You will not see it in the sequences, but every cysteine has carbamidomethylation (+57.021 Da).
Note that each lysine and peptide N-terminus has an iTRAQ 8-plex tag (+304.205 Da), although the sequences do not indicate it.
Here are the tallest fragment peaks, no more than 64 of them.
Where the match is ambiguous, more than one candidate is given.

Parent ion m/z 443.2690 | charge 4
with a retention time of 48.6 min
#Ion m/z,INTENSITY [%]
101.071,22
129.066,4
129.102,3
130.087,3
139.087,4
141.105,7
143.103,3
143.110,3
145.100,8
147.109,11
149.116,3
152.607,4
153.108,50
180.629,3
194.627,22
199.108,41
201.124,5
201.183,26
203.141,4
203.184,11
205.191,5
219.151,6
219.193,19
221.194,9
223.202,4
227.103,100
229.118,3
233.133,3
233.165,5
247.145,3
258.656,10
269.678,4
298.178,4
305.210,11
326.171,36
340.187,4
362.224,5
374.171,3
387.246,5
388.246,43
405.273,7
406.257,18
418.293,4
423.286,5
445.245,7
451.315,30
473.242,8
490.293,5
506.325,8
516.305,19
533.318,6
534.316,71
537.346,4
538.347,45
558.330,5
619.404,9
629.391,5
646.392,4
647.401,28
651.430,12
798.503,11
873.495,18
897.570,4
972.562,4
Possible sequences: {"TQIPEVFLSK": 0.99}
Mass error: -4.5 ppm
Explained intensity: 42%
Protein's organism: Capra hircus
Measured neutral mass: 1769.047 Da
Residues the ladder does not order: P4-E5
Annotated peaks: 101.071 imm Q, 269.678 y2++, 305.210 cleaved tag, 326.171 int(PEV), 340.187 int(IPE), 406.257 b1, 451.315 y1, 506.325 a2, 516.305 b2-H2O, 534.316 b2, 538.347 y2, 619.404 a3, 629.391 b3-H2O, 647.401 b3, 651.430 y3, 798.503 y4, 873.495 b5, 897.570 y5, 972.562 b6

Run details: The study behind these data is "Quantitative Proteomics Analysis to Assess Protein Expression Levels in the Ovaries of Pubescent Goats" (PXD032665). Sample organism: Capra hircus. Experimental condition: strain: Anhui white goat; material: ovary; itraq mix: prepubertal and pubertal ovaries. For digestion, trypsin was used. Recorded on Q Exactive HF.